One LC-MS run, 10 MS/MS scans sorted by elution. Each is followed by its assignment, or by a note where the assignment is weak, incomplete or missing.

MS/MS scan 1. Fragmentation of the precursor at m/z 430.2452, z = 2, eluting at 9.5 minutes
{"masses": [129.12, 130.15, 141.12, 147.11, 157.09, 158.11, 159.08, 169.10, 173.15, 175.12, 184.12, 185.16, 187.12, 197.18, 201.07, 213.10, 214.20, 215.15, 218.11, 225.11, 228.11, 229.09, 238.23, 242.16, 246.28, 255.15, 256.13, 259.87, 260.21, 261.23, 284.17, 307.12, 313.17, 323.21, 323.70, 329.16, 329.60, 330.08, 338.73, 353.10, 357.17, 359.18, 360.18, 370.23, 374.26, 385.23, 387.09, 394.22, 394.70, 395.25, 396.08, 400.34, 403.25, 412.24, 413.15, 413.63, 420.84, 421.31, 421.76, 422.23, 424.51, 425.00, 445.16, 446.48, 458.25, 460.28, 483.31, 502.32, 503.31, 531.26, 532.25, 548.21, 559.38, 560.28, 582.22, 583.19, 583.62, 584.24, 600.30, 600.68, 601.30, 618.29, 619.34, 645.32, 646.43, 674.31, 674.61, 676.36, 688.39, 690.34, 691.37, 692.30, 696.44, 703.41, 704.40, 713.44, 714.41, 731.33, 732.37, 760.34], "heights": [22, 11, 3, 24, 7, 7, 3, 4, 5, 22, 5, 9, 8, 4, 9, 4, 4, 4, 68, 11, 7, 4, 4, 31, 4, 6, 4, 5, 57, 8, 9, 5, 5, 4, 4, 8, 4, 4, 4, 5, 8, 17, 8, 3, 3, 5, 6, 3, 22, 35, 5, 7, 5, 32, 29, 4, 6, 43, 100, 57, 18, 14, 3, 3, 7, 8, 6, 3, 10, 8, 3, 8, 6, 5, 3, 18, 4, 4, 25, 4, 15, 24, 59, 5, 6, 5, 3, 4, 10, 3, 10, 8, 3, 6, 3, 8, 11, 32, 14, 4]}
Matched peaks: 422.23 -> parent-NH3^2+ | 260.21 -> y2 | 421.31 -> parent-H2O^2+ | 731.33 -> y6 | 242.16 -> b2 | 600.30 -> b5 | 147.11 -> y1 | 618.29 -> y5 | 129.12 -> y1-H2O | 583.19 -> b5-NH3 | 732.37 -> y6 13C | 225.11 -> b2-NH3 | 503.31 -> y4 | 357.17 -> b3
Best match: KIDNEIK, 65%

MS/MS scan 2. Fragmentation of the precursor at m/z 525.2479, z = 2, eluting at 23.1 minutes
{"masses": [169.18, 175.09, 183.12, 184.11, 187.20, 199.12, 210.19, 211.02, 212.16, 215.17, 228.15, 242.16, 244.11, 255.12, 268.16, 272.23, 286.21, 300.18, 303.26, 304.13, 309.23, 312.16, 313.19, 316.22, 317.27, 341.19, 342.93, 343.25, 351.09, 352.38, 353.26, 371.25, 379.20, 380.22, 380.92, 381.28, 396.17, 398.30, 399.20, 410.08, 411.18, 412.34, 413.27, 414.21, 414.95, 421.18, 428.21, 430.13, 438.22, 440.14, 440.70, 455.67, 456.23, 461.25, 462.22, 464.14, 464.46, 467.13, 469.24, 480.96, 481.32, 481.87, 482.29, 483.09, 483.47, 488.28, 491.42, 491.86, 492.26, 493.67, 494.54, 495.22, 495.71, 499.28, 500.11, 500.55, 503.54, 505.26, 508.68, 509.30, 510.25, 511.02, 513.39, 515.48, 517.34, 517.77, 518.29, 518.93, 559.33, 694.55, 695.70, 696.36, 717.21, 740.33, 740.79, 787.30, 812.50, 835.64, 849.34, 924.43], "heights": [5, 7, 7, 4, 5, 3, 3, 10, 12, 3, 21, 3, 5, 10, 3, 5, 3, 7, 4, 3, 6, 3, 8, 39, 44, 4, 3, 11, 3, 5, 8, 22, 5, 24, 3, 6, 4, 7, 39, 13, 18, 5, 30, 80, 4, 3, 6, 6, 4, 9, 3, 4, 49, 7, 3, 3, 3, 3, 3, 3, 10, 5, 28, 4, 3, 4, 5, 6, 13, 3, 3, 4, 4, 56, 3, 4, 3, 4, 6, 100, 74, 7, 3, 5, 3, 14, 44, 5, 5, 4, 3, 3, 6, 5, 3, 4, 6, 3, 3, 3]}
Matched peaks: -
Best match: unassigned

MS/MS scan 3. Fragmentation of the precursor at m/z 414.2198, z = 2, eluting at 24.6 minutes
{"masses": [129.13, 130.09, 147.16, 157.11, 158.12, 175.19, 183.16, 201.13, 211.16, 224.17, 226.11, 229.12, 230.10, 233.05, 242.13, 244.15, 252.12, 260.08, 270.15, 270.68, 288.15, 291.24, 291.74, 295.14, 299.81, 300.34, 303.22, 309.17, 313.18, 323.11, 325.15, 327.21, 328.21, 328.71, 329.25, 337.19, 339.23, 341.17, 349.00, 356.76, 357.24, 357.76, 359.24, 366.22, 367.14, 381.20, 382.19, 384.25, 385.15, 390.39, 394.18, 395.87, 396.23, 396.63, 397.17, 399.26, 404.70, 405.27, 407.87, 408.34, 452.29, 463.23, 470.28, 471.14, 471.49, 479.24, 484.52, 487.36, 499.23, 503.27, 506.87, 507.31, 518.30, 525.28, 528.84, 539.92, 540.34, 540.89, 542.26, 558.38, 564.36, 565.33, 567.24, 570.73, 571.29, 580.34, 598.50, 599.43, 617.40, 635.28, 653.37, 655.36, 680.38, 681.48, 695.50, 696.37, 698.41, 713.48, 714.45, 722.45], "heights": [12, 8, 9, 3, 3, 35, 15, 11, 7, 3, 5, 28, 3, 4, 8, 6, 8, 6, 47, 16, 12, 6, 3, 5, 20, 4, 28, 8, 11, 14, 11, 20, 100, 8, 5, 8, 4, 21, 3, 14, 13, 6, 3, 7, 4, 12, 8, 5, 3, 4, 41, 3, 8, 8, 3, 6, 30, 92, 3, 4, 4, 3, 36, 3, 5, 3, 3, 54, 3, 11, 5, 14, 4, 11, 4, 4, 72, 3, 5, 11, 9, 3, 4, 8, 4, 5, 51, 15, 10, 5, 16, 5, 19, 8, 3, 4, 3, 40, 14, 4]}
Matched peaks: -
Best match: no peptide assigned

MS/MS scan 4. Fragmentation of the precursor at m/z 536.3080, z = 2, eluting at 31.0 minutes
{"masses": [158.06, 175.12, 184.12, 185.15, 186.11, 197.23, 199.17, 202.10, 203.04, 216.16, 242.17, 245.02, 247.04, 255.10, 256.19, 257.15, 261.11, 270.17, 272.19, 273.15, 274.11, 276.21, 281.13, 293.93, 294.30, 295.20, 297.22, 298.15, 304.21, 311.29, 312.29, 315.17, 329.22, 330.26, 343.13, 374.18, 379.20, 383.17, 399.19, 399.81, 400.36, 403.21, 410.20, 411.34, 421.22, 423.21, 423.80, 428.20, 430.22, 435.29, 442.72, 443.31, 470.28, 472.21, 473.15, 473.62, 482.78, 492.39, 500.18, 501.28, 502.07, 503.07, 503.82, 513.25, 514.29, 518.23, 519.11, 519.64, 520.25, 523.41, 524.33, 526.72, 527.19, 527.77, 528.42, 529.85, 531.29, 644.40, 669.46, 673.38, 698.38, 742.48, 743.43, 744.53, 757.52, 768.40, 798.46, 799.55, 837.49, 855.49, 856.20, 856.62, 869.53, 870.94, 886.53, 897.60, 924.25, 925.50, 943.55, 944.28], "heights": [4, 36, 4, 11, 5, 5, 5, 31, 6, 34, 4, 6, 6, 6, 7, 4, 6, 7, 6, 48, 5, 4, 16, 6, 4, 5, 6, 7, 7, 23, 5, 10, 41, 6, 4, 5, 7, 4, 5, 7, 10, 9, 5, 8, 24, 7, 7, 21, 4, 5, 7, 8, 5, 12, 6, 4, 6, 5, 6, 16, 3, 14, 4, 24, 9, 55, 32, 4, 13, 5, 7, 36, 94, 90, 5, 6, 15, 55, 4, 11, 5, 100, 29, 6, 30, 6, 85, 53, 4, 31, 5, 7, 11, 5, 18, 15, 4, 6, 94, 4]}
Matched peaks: 527.19 -> parent-H2O^2+ | 943.55 -> y8 | 644.40 -> y5 | 175.12 -> y1 | 757.52 -> y6 | 513.25 -> y4-H2O | 428.20 -> b4 | 886.53 -> y7 | 531.29 -> y4 | 897.60 -> b8 | 472.21 -> y8^2+ | 869.53 -> y7-NH3 or a8 | 315.17 -> b3 | 403.21 -> y3 | 411.34 -> b4-NH3 | 298.15 -> b3-NH3 | 304.21 -> y2 | 524.33 -> b5-NH3 | 297.22 -> b3-H2O | 768.40 -> b7 | 925.50 -> y8-H2O | 523.41 -> b5-H2O | 410.20 -> b4-H2O | 669.46 -> b6
Best match: KGEIIQVER, 99%

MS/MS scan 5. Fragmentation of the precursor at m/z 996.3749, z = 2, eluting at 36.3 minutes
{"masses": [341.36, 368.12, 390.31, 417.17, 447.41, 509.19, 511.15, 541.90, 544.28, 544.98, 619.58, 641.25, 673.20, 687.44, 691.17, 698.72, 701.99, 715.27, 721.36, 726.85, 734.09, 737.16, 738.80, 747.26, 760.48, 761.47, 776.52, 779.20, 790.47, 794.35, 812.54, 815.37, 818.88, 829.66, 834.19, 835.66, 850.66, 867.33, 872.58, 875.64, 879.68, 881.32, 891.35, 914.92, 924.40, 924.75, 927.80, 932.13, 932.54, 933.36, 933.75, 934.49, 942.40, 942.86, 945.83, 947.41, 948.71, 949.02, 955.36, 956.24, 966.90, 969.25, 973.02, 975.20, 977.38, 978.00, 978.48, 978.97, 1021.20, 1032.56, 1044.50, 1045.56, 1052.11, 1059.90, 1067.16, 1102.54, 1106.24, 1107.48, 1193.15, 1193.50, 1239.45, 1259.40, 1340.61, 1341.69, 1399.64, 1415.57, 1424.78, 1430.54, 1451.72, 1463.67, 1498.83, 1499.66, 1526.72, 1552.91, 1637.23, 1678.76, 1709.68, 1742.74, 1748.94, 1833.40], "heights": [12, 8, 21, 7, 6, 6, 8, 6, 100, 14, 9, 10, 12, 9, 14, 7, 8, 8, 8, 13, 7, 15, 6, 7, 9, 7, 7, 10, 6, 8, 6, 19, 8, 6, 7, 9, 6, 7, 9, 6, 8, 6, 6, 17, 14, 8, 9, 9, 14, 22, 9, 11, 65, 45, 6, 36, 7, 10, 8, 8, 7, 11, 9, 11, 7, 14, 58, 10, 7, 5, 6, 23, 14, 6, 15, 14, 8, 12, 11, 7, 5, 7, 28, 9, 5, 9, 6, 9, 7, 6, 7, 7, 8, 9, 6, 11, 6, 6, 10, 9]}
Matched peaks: -
Best match: none found

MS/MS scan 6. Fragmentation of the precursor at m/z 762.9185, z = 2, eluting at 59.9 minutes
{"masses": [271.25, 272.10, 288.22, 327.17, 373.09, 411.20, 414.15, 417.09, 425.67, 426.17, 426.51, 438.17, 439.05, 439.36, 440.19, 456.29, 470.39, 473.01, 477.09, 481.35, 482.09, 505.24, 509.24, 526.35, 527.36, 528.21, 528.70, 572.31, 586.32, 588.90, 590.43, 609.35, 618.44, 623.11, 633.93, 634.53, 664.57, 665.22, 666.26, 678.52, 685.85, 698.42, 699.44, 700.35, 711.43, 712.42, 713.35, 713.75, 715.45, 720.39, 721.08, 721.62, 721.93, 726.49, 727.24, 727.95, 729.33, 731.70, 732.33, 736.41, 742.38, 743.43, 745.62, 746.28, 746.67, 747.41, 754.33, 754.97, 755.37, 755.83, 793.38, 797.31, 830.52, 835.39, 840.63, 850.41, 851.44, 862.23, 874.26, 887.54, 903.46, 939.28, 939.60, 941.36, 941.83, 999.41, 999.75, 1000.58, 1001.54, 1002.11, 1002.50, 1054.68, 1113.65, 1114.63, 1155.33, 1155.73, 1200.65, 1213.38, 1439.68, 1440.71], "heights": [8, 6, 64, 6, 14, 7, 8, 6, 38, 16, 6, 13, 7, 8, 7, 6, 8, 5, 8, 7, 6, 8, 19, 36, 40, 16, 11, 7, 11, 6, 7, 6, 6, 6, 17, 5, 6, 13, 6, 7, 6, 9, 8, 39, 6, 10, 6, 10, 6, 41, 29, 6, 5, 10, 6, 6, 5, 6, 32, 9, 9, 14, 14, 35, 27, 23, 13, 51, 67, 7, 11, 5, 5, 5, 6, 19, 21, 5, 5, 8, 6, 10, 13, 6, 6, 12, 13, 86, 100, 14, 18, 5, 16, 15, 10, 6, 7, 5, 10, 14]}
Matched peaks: -
Best match: unidentified

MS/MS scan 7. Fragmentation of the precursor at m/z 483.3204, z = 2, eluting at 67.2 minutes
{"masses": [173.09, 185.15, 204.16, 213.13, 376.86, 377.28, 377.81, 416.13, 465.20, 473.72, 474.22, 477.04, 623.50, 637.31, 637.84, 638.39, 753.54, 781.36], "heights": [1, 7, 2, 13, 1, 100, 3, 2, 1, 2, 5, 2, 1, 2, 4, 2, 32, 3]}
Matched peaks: 377.28 -> y7^2+ | 753.54 -> y7 | 213.13 -> b2 | 185.15 -> a2 | 474.22 -> parent-H2O^2+ | 638.39 -> y6-H2O
Best match: LVPPLVVTK, 50%

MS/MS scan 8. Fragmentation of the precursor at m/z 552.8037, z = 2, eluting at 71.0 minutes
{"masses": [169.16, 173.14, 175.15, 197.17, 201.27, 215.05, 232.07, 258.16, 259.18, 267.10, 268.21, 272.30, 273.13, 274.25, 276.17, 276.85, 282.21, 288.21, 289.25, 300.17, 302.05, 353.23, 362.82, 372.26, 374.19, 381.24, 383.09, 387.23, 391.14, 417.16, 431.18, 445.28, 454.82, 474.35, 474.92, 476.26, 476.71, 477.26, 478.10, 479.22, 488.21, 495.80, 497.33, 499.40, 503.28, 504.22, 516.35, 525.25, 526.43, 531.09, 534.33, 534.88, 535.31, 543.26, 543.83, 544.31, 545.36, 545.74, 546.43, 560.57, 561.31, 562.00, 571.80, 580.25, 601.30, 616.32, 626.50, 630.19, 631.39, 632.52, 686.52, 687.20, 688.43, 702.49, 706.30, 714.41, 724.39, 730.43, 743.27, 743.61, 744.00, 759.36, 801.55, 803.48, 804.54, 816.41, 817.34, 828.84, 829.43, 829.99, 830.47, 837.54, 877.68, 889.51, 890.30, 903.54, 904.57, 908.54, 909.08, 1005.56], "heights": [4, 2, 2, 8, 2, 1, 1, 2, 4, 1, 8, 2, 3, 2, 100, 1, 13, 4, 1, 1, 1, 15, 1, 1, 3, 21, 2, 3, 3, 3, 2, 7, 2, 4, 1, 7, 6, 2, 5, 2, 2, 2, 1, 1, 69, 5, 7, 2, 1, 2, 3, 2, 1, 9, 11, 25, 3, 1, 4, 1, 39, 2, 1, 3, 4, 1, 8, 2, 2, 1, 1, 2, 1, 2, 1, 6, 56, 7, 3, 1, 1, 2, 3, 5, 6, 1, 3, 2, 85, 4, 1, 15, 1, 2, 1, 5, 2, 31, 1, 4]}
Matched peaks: -
Best match: no reliable match

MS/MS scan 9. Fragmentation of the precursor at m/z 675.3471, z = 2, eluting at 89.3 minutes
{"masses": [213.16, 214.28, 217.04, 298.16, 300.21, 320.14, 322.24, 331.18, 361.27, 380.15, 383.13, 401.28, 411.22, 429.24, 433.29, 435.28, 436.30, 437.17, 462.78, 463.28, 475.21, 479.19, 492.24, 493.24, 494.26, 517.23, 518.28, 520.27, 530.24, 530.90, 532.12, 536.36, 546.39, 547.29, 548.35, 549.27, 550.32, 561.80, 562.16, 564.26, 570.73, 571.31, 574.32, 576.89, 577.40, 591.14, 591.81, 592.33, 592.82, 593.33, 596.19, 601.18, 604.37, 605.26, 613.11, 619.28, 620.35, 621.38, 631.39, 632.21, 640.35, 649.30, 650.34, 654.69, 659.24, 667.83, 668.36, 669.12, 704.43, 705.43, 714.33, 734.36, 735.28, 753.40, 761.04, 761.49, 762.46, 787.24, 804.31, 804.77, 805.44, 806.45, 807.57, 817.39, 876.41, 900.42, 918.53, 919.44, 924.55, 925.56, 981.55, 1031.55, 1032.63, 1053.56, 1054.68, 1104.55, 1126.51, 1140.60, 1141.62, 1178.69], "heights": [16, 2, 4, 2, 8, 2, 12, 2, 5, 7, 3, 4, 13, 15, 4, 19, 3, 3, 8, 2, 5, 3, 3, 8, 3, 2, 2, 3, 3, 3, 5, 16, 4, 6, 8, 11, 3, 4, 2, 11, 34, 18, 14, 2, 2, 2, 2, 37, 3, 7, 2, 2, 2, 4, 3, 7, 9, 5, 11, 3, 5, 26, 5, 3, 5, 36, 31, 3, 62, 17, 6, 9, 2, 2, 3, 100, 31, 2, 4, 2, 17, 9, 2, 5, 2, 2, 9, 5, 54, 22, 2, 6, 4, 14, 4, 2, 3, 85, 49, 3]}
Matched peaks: -
Best match: not identified

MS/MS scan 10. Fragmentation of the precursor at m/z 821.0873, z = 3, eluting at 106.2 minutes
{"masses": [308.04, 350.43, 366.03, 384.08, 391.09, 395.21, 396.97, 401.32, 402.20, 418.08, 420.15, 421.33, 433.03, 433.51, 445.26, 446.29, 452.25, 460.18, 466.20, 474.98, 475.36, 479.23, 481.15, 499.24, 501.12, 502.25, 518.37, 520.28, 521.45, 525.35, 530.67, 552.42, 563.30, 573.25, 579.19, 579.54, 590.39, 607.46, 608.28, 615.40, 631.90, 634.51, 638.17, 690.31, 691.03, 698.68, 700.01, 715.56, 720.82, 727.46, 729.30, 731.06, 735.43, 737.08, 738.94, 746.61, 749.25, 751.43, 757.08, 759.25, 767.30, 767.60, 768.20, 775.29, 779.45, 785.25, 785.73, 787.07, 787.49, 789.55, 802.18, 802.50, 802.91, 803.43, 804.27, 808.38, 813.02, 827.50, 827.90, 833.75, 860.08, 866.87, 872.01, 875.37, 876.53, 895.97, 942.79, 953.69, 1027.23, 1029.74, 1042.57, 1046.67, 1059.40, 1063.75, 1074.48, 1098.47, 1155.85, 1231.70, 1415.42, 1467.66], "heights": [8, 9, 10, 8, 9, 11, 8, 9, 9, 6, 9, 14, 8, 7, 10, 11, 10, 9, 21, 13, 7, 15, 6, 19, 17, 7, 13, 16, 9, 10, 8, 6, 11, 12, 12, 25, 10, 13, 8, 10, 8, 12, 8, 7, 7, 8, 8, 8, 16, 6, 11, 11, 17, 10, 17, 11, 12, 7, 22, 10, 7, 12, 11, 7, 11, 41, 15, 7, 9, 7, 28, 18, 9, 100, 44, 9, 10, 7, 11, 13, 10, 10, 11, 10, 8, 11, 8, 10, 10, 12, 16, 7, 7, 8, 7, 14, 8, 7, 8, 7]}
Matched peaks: -
Best match: no confident match

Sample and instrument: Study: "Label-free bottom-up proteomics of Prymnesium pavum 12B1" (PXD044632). The sample derives from Prymnesium parvum. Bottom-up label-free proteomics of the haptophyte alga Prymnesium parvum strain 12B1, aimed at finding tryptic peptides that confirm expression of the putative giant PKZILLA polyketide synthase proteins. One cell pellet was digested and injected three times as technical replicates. Lyophilized cells lysed in urea/SDS buffer, sonicated, reduced (DTT), alkylated (IAA), trypsin digested; nanoLC C18 (150 mm) 183-min gradient, Orbitrap Fusion positive mode, data-dependent HCD with ion-trap MS2. Sample conditions: strain: 12B1; material: lyophilized cell pellet; extract: tryptic peptides (urea/SDS lysate). Enzyme: trypsin. Fragment spectra were generated by CID and measured on Orbitrap Fusion. Fragment m/z values are accurate only to about 0.5.